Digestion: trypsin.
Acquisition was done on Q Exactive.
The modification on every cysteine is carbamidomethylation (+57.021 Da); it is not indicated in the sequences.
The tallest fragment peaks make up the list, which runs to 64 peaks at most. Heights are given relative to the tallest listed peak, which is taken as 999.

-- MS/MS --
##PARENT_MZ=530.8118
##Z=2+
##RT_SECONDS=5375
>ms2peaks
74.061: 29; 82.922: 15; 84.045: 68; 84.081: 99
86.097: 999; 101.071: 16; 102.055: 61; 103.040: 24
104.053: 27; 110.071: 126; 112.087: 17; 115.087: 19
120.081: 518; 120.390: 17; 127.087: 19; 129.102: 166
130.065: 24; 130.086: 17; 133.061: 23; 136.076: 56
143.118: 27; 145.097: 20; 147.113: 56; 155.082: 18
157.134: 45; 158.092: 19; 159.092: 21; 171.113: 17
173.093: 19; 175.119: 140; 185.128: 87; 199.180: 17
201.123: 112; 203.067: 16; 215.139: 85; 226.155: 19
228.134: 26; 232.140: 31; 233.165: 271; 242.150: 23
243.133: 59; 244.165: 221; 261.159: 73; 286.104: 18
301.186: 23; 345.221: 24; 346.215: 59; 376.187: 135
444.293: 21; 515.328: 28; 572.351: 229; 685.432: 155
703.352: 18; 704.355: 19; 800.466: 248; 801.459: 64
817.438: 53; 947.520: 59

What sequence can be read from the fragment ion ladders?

With m/z 530.8118 and charge 2+, the precursor has a neutral mass of 1059.609 Da.

y series, C-terminal residue first, counted from water plus a proton (19.018):
y1 175.119: +156.101 = R
y2 232.140: +57.021 = G
y3 345.221: +113.081 = L/I
y4 444.293: +99.072 = V
y5 515.328: +71.035 = A
y6 572.351: +57.023 = G
y7 685.432: +113.081 = L/I
y8 800.466: +115.034 = D
y9 947.520: +147.054 = F
Remainder from the last y ion to MH+: 113.10 = L/I

The b ions, taken from the N-terminus, build up from a proton (1.007):
b2 261.159: +260.152 = tentatively F + L/I, order unknown
b3 376.187: +115.028 = D

Peptide: LFDLGAVLGR | calculated mass: 1059.608 Da. Caveat: nothing in these steps tells L from I.

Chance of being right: 99%
Fragment ions:
175.12: y1
232.14: y2
345.22: y3
444.29: y4
515.33: y5
572.35: y6
685.43: y7
800.47: y8
947.52: y9
261.16: b2
376.19: b3
158.09: y1-NH3
233.17: a2
143.12: int. LG-CO
171.11: int. LG
228.13: int. GAV
242.15: int. LGA
86.10: imm. L/I
112.09: imm. R-NH3
120.08: imm. F